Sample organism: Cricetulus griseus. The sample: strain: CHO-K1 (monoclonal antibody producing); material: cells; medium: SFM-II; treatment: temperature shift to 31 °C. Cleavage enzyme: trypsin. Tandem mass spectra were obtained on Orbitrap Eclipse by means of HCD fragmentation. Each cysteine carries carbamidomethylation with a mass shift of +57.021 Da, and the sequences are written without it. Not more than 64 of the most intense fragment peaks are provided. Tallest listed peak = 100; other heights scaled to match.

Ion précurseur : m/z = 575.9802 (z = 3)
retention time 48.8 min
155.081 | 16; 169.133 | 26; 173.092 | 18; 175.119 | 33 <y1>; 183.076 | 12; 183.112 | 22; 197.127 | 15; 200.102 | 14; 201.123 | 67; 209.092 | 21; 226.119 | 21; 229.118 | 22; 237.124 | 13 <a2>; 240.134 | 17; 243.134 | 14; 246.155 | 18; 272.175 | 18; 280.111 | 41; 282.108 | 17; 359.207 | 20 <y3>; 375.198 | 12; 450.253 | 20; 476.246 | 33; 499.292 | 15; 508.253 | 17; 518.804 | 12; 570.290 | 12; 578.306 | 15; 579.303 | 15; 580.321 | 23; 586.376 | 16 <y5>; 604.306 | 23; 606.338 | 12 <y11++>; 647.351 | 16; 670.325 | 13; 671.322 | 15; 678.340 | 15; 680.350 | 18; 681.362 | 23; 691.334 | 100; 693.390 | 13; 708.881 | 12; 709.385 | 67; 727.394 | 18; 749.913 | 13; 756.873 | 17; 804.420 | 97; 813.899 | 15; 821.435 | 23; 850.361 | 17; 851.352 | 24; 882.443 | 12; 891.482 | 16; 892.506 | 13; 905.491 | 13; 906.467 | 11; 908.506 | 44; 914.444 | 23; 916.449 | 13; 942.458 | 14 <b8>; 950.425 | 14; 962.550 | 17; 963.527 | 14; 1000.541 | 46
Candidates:
1. YTLHVVDNPTVKPSR, 90%
Modifications: none
Matched intensity: 7%
Protein: eEF1A lysine and N-terminal methyltransferase (Mettl13, G3GZJ7)
Organism: Cricetulus griseus